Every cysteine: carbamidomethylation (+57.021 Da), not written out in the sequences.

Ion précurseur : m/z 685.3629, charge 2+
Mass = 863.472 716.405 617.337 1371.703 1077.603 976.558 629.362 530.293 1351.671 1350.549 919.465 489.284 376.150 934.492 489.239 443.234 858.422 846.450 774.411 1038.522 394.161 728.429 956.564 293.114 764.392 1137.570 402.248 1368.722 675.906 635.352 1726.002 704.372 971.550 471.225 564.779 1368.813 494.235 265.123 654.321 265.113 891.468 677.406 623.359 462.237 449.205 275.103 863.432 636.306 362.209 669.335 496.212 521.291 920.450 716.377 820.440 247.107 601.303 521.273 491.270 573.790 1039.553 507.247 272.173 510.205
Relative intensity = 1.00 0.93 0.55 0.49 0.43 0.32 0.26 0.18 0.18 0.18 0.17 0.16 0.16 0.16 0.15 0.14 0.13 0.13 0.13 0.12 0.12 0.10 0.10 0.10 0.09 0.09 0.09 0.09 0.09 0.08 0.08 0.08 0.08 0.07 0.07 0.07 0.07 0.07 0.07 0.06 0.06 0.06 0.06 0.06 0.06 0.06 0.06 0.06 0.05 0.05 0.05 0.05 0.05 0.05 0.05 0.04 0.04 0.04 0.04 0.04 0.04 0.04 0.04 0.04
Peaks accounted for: {"402.248": "y_3 +LNR", "489.284": "y_4 +S", "617.337": "y_5 +Q", "716.405": "y_6 +V", "863.472": "y_7 +F", "976.558": "y_8 +L", "1077.603": "y_9 +T", "293.114": "b_2 +EY", "394.161": "b_3 +T", "507.247": "b_4 +L", "654.321": "b_5 +F", "846.450": "y_7-17", "530.293": "y_9-18^2", "275.103": "b_2-18", "376.150": "b_3-18", "489.239": "b_4-18", "636.306": "b_5-18", "863.432": "b_7-18", "265.113": "a_2", "362.209": "internal-TLF", "462.237": "internal-FVQS"}
Leading candidate: EYTLFVQSLNR (firm)
Formula: C62H96N16O19
Share of listed intensity explained: 54%
Residues the ladder does not order: E1-Y2, L9-R11

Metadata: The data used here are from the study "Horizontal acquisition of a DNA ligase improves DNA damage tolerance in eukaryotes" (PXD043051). The sample derives from Adineta vaga. Sample conditions: material: whole animal soluble protein extract. The digest was prepared with trypsin. Which instrument? timsTOF Pro.